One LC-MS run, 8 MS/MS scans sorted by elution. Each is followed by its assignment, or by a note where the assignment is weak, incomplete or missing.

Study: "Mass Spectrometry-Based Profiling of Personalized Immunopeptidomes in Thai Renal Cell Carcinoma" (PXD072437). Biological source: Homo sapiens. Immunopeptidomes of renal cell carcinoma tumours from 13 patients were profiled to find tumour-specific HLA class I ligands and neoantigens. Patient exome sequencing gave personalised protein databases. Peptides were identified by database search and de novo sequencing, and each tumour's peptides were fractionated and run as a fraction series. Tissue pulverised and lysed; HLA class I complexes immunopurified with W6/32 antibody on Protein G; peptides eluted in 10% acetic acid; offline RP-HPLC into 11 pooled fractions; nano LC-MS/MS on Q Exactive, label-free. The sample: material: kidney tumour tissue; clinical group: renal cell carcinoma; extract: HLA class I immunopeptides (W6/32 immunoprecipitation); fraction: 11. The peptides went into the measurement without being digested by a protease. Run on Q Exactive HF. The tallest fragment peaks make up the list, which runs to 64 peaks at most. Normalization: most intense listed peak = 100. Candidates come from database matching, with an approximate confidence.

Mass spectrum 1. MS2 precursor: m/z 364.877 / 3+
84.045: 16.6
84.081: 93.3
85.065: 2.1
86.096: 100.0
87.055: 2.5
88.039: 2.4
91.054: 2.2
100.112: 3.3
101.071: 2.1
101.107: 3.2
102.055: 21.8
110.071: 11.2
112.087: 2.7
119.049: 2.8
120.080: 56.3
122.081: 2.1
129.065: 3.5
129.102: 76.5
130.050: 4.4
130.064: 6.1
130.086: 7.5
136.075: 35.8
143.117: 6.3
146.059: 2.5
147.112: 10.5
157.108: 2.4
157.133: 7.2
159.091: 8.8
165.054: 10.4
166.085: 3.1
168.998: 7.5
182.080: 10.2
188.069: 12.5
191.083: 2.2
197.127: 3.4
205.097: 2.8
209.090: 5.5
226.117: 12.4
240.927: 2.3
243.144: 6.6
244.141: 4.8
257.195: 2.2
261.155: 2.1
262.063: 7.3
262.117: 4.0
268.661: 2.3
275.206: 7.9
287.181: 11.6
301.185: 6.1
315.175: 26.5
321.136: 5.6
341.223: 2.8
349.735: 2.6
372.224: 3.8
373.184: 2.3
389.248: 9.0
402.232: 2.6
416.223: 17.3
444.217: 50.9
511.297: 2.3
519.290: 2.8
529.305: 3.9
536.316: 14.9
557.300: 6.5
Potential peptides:
1. RSAEIFNKK	secure, 99%
Ions assigned: y1 147.112, y2 275.206, y3 389.248, y4 536.316, y4(2+) 268.661, b2 244.141, b3 315.175, b4 444.217, b5 557.300, y1-18 129.102, y1-17 130.086, y2-18 257.195, y3-17 372.224, y4-17 519.290, a3 287.181, a4 416.223, a5 529.305, internal NK 243.144, internal FN 262.117, imm E-18 84.045, imm K-17 84.081, imm L/I 86.096, imm N 87.055, imm K 101.107, imm E 102.055, imm R-17 112.087, imm F 120.080

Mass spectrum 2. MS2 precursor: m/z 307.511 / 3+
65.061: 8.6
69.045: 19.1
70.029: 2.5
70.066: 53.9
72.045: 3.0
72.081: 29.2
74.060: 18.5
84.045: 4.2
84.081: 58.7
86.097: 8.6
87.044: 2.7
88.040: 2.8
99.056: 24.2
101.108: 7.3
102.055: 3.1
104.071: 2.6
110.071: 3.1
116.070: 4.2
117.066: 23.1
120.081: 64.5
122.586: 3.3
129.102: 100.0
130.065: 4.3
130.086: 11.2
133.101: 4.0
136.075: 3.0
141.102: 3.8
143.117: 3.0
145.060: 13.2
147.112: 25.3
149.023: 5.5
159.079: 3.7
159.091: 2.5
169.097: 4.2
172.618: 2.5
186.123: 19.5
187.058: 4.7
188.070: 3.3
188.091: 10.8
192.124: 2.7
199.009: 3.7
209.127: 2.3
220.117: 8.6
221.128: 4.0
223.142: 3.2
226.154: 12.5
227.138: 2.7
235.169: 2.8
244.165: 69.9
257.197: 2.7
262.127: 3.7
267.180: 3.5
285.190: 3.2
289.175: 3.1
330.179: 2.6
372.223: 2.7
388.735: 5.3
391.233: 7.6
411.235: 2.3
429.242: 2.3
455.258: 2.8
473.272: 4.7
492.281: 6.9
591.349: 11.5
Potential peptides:
1. GSGKVTFPK	secure, 99%
Ions assigned: y1 147.112, y1(2+) 74.060, y2 244.165, y2(2+) 122.586, y3 391.233, y4 492.281, y5 591.349, y7(2+) 388.735, b2 145.060, b4 330.179, b5 429.242, y1-18 129.102, y1-17 130.086, y2-18 226.154, y2-17 227.138, b5-18 411.235, a2 117.066, internal GK 186.123, internal GKV 285.190, internal SGKV 372.223, imm P 70.066, imm V 72.081, imm K-17 84.081, imm K 101.108, imm F 120.081

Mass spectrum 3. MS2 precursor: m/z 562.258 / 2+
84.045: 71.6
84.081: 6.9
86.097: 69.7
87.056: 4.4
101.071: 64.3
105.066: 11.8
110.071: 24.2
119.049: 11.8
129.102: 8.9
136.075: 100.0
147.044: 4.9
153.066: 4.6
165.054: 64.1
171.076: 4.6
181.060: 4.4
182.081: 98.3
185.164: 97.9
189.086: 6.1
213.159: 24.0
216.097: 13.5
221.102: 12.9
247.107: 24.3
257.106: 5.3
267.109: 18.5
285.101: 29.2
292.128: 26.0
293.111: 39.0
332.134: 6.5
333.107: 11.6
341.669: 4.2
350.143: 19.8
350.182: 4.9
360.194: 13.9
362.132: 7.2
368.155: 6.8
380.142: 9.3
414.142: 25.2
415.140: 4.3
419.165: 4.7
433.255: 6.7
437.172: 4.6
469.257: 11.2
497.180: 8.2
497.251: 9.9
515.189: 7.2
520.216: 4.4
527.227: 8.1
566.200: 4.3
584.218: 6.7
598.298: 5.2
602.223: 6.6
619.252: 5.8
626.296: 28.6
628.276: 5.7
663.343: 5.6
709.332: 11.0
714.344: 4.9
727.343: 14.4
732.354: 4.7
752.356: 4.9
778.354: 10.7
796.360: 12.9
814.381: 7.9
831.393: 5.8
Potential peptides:
1. VIM[Oxidation]HETSQY	secure, 99%
Ions assigned: y1 182.081, b2 213.159, b3 360.194, b4 497.251, b5 626.296, b6 727.343, b7 814.381, y2-18 292.128, y2-17 293.111, y3-17 380.142, b4-64 433.255, b6-64 663.343, b6-18 709.332, b7-18 796.360, a2 185.164, a4 469.257, a5 598.298, internal TS-18 171.076, internal TS 189.086, internal SQ 216.097, internal M[Oxidation]H-28 257.106, internal HE 267.109, internal M[Oxidation]H 285.101, internal HET-18 350.143, internal HET 368.155, internal M[Oxidation]HE 414.142, internal M[Oxidation]HET 515.189, internal IM[Oxidation]HE 527.227, imm E-18 84.045, imm L/I 86.097, imm Q 101.071, imm H 110.071, imm Y 136.075

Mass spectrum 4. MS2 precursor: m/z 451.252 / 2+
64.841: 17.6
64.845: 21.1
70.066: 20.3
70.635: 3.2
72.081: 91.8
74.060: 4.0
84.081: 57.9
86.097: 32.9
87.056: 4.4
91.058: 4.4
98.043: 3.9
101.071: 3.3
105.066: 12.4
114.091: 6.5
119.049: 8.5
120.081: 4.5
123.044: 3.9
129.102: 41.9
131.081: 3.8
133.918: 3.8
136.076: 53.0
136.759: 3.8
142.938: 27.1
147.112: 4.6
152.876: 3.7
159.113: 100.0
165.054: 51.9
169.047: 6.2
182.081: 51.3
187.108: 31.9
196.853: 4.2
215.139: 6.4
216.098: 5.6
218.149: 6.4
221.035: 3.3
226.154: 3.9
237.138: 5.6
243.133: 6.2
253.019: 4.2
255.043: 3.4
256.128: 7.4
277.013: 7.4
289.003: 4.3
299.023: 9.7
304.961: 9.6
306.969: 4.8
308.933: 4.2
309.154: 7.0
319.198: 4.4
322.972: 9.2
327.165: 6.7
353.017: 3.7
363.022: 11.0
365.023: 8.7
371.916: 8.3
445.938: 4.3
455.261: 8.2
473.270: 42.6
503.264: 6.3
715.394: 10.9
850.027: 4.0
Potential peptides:
1. SVLEPGTAK	favoured, 75%
2. none of these	outside chance, 25%
Ions assigned: y1 147.112, y2 218.149, y3 319.198, y5 473.270, y5(2+) 237.138, y7 715.394, b2 187.108, y1-18 129.102, y5-18 455.261, a2 159.113, internal PGT 256.128, internal PGTA 327.165, imm P 70.066, imm V 72.081, imm T 74.060, imm K-17 84.081, imm L/I 86.097

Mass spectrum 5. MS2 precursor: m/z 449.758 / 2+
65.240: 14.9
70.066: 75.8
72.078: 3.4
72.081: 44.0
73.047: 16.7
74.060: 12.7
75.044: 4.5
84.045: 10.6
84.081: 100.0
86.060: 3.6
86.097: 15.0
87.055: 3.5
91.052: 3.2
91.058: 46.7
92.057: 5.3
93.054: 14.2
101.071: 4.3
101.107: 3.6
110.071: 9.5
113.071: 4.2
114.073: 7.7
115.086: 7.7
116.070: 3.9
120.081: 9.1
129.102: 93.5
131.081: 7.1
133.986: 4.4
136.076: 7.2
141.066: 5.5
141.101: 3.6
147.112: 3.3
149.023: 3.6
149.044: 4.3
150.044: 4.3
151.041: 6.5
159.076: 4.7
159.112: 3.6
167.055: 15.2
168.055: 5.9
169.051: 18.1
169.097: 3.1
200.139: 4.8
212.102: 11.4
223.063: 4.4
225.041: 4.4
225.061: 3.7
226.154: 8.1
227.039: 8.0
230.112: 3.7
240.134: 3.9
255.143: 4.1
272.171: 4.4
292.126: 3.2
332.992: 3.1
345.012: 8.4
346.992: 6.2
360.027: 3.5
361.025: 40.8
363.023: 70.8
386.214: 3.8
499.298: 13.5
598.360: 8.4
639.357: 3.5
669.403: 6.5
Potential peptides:
1. GTAAVLNPR	probable, 90%
Ions assigned: y2 272.171, y3 386.214, y4 499.298, y5 598.360, y6 669.403, b2 159.076, b3 230.112, y2-17 255.143, b2-18 141.066, b3-18 212.102, a2 131.081, imm P 70.066, imm V 72.081, imm T 74.060, imm L/I 86.097, imm N 87.055

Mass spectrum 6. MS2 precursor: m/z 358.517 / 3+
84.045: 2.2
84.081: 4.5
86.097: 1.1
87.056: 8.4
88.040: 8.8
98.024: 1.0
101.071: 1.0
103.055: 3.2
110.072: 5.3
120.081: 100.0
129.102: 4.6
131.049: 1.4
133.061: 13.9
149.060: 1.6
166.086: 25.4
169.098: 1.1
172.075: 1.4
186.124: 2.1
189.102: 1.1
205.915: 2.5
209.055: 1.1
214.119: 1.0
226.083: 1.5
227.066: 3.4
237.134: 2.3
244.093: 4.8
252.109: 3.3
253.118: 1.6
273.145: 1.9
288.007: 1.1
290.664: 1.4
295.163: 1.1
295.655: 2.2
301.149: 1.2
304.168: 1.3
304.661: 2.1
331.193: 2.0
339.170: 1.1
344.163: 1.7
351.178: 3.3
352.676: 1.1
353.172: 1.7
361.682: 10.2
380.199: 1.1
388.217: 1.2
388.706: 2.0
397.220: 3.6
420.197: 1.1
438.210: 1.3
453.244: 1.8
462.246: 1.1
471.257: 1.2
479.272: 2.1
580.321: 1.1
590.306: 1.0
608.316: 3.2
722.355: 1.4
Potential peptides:
1. DQKVHNVSF	secure, 99%
Ions assigned: y1 166.086, y2 253.118, b2 244.093, b4 471.257, b5 608.316, b5(2+) 304.661, b6 722.355, b6(2+) 361.682, b2-18 226.083, b2-17 227.066, b4-18 453.244, b5-18 590.306, b5-18(2+) 295.655, b6-18(2+) 352.676, b6-17(2+) 353.172, a1 88.040, a5 580.321, internal NV-28 186.124, internal NV 214.119, internal VH 237.134, internal HN 252.109, internal NVS 301.149, internal VHN 351.178, internal HNVS 438.210, internal KVHN 479.272, imm Q-17 84.045, imm K-17 84.081, imm N 87.056, imm Q 101.071, imm H 110.072, imm F 120.081

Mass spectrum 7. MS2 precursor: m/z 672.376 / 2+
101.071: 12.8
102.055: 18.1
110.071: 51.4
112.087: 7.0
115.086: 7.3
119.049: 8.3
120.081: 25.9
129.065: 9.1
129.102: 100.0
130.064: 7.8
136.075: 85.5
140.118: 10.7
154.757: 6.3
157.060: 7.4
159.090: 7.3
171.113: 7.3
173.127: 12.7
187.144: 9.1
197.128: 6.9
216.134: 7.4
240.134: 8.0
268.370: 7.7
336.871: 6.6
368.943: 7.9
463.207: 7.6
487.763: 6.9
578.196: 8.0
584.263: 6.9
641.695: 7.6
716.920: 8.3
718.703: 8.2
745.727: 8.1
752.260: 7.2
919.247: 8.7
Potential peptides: unidentified

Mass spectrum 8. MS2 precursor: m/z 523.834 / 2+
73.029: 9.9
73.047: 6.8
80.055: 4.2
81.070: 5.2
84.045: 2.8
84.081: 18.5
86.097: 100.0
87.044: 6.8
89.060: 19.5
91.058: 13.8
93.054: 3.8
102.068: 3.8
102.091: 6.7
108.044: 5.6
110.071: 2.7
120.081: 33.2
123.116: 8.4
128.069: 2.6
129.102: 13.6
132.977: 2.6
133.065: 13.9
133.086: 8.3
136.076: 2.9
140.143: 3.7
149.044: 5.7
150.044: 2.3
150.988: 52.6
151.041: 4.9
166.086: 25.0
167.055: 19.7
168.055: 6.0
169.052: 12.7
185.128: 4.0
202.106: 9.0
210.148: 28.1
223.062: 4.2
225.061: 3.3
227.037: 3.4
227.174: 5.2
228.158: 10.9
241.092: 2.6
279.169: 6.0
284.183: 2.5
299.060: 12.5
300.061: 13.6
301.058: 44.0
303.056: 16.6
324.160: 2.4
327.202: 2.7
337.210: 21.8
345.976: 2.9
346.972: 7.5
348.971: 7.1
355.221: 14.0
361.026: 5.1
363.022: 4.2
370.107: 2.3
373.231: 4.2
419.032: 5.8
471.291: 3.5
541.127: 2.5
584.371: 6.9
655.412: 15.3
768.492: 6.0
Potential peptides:
1. KTVAALALLF	favoured, 80%
2. none of these	outside chance, 20%
Ions assigned: y1 166.086, y2 279.169, b5 471.291, b6 584.371, b7 655.412, b8 768.492, internal AALA 327.202, imm K-17 84.081, imm L/I 86.097, imm F 120.081